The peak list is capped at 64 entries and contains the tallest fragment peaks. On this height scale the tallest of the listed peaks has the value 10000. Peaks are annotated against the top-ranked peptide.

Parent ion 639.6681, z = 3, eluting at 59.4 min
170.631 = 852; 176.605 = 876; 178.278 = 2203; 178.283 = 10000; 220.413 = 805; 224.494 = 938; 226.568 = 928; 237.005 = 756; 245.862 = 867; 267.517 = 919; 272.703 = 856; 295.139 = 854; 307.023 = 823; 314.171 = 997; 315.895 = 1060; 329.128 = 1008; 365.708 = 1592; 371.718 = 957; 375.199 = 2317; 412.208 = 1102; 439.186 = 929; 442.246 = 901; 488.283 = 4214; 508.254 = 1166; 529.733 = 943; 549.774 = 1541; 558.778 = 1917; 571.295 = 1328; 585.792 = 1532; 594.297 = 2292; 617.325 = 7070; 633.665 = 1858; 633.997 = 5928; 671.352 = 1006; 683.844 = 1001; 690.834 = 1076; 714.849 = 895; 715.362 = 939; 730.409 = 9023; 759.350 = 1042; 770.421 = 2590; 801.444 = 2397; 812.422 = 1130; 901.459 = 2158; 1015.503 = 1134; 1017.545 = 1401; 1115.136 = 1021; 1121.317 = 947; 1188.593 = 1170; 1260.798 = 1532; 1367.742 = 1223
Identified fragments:
y3 +AER	375.199
y4 +L	488.283
y5 +E	617.325
y6 +I	730.409
y6^2	365.708
y7 +A	801.444
b6	671.352
b7 +V	770.421
b8 +M	901.459
b9 +N	1015.503
b9^2	508.254
b10^2 +T	558.778
b11^2 +A	594.297
b13^2 +IE	715.362
b10-H2O^2	549.774
prec-H2O^3	633.665
prec-NH3^3	633.997
int(AIE)	314.171
Interpretation: YIHTVGVMNTAIELAER (0.99)
Mods: none | Bonds covered: 9 of 16 | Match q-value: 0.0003 | From protein: Bis(5'-nucleosyl)-tetraphosphatase, symmetrical (yqeK, P54456) | Neutral mass: 1915.982 Da

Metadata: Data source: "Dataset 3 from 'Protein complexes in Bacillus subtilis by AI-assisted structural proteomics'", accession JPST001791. The material is from Bacillus subtilis subsp. subtilis str. 168. Peptides were produced with trypsin as the protease. MS used: Orbitrap Fusion Lumos.